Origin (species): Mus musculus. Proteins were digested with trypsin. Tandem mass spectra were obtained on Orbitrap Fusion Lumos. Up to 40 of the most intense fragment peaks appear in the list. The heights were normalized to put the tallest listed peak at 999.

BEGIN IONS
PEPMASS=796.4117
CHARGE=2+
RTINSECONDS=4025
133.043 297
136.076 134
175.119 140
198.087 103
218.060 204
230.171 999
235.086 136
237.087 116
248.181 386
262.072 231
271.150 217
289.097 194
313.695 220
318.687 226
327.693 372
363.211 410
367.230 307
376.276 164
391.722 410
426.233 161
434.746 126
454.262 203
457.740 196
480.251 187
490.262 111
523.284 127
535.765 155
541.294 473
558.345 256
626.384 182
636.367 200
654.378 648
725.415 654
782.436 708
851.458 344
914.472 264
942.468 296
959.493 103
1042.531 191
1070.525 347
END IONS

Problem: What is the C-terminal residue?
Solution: Tyrosine (Y).

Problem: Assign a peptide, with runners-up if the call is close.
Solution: [+229.1629]-HSSLAGC[+57.0215]QIINY - 99%

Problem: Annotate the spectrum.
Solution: 230.171 tag ion; 782.436 b6; 725.415 b5; 654.378 b4; 541.294 b3; 391.722 b6^2+; 1070.525 b8; 367.230 b1; 133.043 imm. C(cam); 942.468 b7; 914.472 a7; 218.060 internal-GC[+57.0215]; 454.262 b2; 636.367 b4-18; 289.097 internal-C[+57.0215]Q; 1042.531 a8; 626.384 a4; 535.765 b8^2+; 136.076 imm. Y; 523.284 b3-18